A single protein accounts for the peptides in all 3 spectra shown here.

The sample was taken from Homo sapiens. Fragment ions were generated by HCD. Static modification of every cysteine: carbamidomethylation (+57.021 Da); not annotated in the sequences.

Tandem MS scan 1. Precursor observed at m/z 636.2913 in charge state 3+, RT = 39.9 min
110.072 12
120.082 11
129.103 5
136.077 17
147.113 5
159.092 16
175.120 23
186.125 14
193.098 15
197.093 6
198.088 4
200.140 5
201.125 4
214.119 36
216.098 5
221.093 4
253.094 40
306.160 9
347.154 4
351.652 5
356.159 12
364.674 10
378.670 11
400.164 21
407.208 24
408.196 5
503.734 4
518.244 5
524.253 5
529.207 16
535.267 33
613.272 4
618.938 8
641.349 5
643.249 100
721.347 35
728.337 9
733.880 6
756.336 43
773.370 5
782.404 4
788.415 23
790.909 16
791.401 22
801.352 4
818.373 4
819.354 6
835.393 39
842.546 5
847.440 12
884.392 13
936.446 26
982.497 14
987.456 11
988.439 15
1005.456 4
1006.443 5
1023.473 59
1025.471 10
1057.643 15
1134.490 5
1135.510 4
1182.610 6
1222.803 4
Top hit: DHFENIQSTNWQTMR
Estimated confidence: secure, 99%
Could also be: none
Annotated peaks:
110.072 12 Imm-H
120.082 11 Imm-F
129.103 5 unknown
136.077 17 unknown
147.113 5 unknown
159.092 16 Imm-W
175.120 23 y(1)
186.125 14 unknown
193.098 15 unknown
197.093 6 unknown
198.088 4 int QS-H2O
200.140 5 unknown
201.125 4 unknown
214.119 36 unknown
216.098 5 int QS
221.093 4 unknown
253.094 40 b(2)
306.160 9 y(2)
347.154 4 unknown
351.652 5 unknown
356.159 12 unknown
364.674 10 unknown
378.670 11 b(6) 2+
400.164 21 b(3)
407.208 24 y(3)
408.196 5 unknown
503.734 4 unknown
518.244 5 y(4)-NH3
524.253 5 unknown
529.207 16 b(4)
535.267 33 y(4)
613.272 4 unknown
618.938 8 unknown
641.349 5 unknown
643.249 100 b(5)
721.347 35 y(5)
728.337 9 a(6)
733.880 6 unknown
756.336 43 b(6)
773.370 5 unknown
782.404 4 unknown
788.415 23 unknown
790.909 16 unknown
791.401 22 unknown
801.352 4 b(13) 2+
818.373 4 unknown
819.354 6 unknown
835.393 39 y(6)
842.546 5 unknown
847.440 12 unknown
884.392 13 b(7)
936.446 26 y(7)
982.497 14 unknown
987.456 11 unknown
988.439 15 unknown
1005.456 4 y(8)-H2O
1006.443 5 y(8)-NH3
1023.473 59 y(8)
1025.471 10 unknown
1057.643 15 unknown
1134.490 5 unknown
1135.510 4 unknown
1182.610 6 unknown
1222.803 4 unknown

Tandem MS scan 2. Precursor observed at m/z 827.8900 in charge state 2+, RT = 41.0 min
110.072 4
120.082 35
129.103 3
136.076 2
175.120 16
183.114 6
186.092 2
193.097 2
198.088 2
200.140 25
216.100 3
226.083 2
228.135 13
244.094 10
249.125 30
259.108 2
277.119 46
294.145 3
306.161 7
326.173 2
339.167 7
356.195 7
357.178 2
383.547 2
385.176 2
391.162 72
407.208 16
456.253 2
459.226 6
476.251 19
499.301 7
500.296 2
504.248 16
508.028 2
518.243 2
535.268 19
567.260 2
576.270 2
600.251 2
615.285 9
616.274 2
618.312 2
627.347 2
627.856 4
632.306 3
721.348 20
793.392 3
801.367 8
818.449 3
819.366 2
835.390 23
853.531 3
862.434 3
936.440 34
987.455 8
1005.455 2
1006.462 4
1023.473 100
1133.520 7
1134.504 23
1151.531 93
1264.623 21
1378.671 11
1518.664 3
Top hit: FENIQSTNWQTMR
Estimated confidence: secure, 99%
Could also be: none
Annotated peaks:
110.072 4 unknown
120.082 35 Imm-F
129.103 3 unknown
136.076 2 unknown
175.120 16 y(1)
183.114 6 unknown
186.092 2 unknown
193.097 2 unknown
198.088 2 int QS-H2O
200.140 25 int NI-CO
216.100 3 int QS
226.083 2 int EN-H2O
228.135 13 int NI
244.094 10 int EN
249.125 30 a(2)
259.108 2 b(2)-H2O
277.119 46 b(2)
294.145 3 unknown
306.161 7 y(2)
326.173 2 unknown
339.167 7 int ENI-H2O
356.195 7 int NIQ
357.178 2 int ENI
383.547 2 unknown
385.176 2 unknown
391.162 72 b(3)
407.208 16 y(3)
456.253 2 unknown
459.226 6 unknown
476.251 19 a(4)
499.301 7 unknown
500.296 2 unknown
504.248 16 b(4)
508.028 2 unknown
518.243 2 y(4)-NH3
535.268 19 y(4)
567.260 2 y(9)-H2O 2+
576.270 2 y(9) 2+
600.251 2 unknown
615.285 9 b(5)-NH3
616.274 2 unknown
618.312 2 unknown
627.347 2 unknown
627.856 4 unknown
632.306 3 b(5)
721.348 20 y(5)
793.392 3 unknown
801.367 8 unknown
818.449 3 unknown
819.366 2 unknown
835.390 23 y(6)
853.531 3 unknown
862.434 3 unknown
936.440 34 y(7)
987.455 8 unknown
1005.455 2 y(8)-H2O
1006.462 4 unknown
1023.473 100 y(8)
1133.520 7 y(9)-H2O
1134.504 23 y(9)-NH3
1151.531 93 y(9)
1264.623 21 y(10)
1378.671 11 y(11)
1518.664 3 unknown

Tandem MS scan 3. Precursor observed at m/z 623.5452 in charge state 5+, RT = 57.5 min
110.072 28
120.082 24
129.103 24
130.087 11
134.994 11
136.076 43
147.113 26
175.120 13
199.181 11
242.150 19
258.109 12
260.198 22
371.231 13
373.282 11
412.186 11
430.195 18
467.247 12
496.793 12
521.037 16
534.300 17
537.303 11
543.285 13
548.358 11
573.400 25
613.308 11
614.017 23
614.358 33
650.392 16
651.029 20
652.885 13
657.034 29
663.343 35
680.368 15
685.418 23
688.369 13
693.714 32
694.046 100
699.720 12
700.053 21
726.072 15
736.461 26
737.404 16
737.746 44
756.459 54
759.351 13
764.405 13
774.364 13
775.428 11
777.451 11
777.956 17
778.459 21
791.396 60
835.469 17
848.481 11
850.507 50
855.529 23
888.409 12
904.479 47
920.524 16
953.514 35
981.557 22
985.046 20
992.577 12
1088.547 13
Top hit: KEIYEQLLQEGIDHLLAQHVAHLFIR
Estimated confidence: secure, 99%
Could also be: none
Annotated peaks:
110.072 28 Imm-H
120.082 24 Imm-F
129.103 24 unknown
130.087 11 unknown
134.994 11 unknown
136.076 43 Imm-Y
147.113 26 unknown
175.120 13 y(1)
199.181 11 unknown
242.150 19 int QL
258.109 12 int EQ
260.198 22 unknown
371.231 13 b(3)
373.282 11 unknown
412.186 11 unknown
430.195 18 unknown
467.247 12 unknown
496.793 12 y(8) 2+
521.037 16 unknown
534.300 17 b(4)
537.303 11 unknown
543.285 13 unknown
548.358 11 y(4)
573.400 25 unknown
613.308 11 unknown
614.017 23 y(16) 3+
614.358 33 unknown
650.392 16 unknown
651.029 20 unknown
652.885 13 y(11) 2+
657.034 29 y(17) 3+
663.343 35 b(5)
680.368 15 unknown
685.418 23 y(5)
688.369 13 unknown
693.714 32 unknown
694.046 100 unknown
699.720 12 y(18) 3+
700.053 21 y(18) 3+ isotope
726.072 15 unknown
736.461 26 unknown
737.404 16 y(19) 3+
737.746 44 unknown
756.459 54 y(6)
759.351 13 unknown
764.405 13 unknown
774.364 13 b(6)-NH3
775.428 11 unknown
777.451 11 unknown
777.956 17 y(13) 2+
778.459 21 y(13) 2+ isotope
791.396 60 b(6)
835.469 17 y(14) 2+
848.481 11 unknown
850.507 50 unknown
855.529 23 y(7)
888.409 12 unknown
904.479 47 b(7)
920.524 16 y(16) 2+
953.514 35 b(16)-NH3 2+
981.557 22 unknown
985.046 20 y(17) 2+
992.577 12 y(8)
1088.547 13 unknown

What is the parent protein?
Glutamate--cysteine ligase catalytic subunit (GCLC, P48506).

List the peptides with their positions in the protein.
KEIYEQLLQEGIDHLLAQHVAHLFIR (352-377), DHFENIQSTNWQTMR (396-410), FENIQSTNWQTMR (398-410).

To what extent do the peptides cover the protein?
Residue count: 41 covered of 637 total (6%).